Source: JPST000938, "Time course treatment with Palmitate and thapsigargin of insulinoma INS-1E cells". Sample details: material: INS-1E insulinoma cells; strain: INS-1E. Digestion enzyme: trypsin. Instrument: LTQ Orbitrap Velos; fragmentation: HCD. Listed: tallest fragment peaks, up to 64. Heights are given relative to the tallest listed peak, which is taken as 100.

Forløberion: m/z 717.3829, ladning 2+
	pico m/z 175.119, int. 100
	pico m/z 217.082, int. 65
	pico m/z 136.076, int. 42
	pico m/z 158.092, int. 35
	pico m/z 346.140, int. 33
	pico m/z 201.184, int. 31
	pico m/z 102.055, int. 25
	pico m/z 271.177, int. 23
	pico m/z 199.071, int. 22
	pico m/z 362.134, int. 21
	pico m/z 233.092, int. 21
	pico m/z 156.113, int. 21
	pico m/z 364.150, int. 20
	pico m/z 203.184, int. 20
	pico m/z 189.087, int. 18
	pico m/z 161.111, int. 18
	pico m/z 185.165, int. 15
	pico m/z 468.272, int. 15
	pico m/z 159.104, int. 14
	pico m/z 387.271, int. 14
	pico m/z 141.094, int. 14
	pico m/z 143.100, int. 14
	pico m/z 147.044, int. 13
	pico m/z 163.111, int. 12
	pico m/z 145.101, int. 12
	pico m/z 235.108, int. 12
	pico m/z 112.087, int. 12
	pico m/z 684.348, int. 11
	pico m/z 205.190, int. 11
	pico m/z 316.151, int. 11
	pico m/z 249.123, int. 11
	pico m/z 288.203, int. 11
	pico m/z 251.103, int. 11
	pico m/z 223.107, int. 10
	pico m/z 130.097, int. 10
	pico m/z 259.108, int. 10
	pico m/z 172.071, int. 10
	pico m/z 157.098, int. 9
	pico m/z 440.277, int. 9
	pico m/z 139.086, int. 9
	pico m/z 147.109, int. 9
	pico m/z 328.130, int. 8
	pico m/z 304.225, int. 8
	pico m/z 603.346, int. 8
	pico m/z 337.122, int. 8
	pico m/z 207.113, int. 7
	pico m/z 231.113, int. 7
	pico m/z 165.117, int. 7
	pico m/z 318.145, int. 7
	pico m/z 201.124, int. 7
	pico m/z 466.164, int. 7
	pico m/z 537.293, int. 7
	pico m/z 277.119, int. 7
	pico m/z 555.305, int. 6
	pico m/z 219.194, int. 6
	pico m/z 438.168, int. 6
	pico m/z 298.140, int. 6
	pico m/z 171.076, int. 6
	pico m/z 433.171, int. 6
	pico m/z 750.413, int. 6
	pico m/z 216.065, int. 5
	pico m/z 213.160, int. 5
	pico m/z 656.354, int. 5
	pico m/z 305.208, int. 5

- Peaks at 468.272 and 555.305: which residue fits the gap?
  Observed 87.033, residue mass 87.032, matched to serine (S).

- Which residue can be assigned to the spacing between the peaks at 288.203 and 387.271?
  Observed difference: 99.068. Matching residue: valine (V). Residue mass: 99.068.

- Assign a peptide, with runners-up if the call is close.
  [iTRAQ8plex]-YSEFSEVLR (very strong, 99%)

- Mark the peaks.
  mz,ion
102.06,imm E
112.09,imm R-NH3
136.08,imm Y
158.09,y1-NH3
175.12,y1
271.18,y2-NH3
288.20,y2
298.14,internal SEV-H2O
305.21,cleaved tag
316.15,internal SEV
346.14,internal SEF-H2O
364.15,internal SEF
387.27,y3
440.28,a1
468.27,b1
537.29,b2-H2O
555.31,b2
603.35,y5
656.35,a3
684.35,b3
750.41,y6